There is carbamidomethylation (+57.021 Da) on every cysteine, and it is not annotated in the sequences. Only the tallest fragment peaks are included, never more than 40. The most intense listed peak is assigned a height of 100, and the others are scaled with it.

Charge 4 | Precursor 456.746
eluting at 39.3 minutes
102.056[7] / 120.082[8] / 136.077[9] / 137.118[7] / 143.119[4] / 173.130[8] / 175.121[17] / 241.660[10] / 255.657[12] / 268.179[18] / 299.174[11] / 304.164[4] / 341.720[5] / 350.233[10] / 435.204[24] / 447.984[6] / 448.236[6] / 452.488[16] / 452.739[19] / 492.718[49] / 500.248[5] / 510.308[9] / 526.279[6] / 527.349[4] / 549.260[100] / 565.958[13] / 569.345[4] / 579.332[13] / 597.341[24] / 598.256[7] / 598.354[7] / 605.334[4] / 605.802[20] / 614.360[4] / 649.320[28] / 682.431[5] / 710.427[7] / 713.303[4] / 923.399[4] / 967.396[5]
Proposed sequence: KRIESLIDRDYMER
Estimated probability: 0.99
Elemental formula: C77H130N24O25S | Observed mass: 1822.955 Da
Annotation: y8 2+ 549.260 | y7 2+ 492.718 | y10 2+ 649.320 | y3 435.204 | b5-NH3 597.341 | y9 2+ 605.802 | parent-NH3 4+ M+1 452.739 | b2-NH3 268.179 | y1 175.121 | parent-NH3 4+ 452.488 | y13 3+ 565.958 | b4-NH3 2+ 255.657 | b5-NH3 2+ 299.174 | b4-NH3 510.308 | Y immonium 136.077 | b6-NH3 710.427 | E immonium 102.056 | IDRD internal 500.248 | y7-NH3 967.396 | b10-NH3 2+ 605.334 | b5 614.360 | y2 304.164 | y5 713.303

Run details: Taxon: Homo sapiens. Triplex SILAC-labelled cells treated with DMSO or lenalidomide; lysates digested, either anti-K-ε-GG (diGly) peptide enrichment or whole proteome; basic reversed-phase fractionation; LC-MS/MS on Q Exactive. The sample: extract: whole proteome; method: triplex SILAC (light/medium/heavy), basic reversed-phase fractionation, Q Exactive; silac mix: light lenalidomide 1 uM, medium lenalidomide 10 uM, heavy DMSO; fraction: 02. The proteins underwent trypsin digestion. Which fragmentation method? HCD.